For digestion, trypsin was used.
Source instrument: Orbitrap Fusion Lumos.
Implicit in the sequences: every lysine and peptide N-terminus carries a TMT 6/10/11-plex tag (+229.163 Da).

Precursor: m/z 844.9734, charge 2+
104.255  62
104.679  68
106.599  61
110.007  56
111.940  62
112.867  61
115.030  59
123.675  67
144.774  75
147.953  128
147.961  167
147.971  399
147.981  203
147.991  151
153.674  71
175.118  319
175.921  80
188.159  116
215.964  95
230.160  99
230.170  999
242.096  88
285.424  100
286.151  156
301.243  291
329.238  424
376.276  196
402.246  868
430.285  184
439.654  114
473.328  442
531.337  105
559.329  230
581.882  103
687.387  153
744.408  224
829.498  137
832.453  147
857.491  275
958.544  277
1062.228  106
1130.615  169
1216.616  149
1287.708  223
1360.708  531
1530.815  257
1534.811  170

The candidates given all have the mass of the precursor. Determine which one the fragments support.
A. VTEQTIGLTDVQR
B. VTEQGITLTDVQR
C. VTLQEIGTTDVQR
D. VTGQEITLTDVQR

VTEQGITLTDVQR, choice B. Matched fragment ions of the b and y series: 10 for A, 13 for B, 6 for C and 10 for D.

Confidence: 0.99
Marked peaks:
ion	m/z
y1+	175.118
cleaved tag	230.170
y2-NH3+	286.151
a1+	301.243
b1+	329.238
y3+	402.246
b2+	430.285
a3+	531.337
b3+	559.329
b4+	687.387
b5+	744.408
a6+	829.498
y7+	832.453
b6+	857.491
b7+	958.544
y10+	1130.615
b10+	1287.708
y12+	1360.708